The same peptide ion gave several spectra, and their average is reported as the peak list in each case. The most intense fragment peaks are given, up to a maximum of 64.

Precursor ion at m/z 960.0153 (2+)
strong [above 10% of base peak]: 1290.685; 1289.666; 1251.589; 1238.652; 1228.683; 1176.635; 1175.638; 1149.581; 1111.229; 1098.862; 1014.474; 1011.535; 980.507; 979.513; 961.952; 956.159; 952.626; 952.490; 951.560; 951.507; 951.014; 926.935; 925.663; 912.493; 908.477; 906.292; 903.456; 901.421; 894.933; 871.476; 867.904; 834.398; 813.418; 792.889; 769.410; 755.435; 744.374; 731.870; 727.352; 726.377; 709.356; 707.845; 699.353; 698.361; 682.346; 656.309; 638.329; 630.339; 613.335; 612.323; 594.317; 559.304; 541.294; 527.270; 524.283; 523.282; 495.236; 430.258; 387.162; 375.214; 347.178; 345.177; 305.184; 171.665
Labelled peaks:
  305.184 y3
  523.282 y5
  594.317 y6
  908.477 y9
  979.513 y10
  1175.638 y12
  1289.666 y13
  345.177 b4
  559.304 b6
  630.339 b7
  744.374 b8
  1011.535 b11
  1238.652 b13
  541.294 b6-H2O
  612.323 b7-H2O
  726.377 b8-H2O
  727.352 b8-NH3
  951.014 prec-H2O++
  951.507 prec-NH3++
  613.335 b7-H2O 13C
  1290.685 y13 13C
Peptide: ASVSLTANPVANLSAAFGTK (very strong)
Chemical formula: C84H139N23O28 | Explained intensity: 41% | Backbone bonds with an ion: 10 of 19

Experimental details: Sample from Zea mays. The fragmentation method was CID.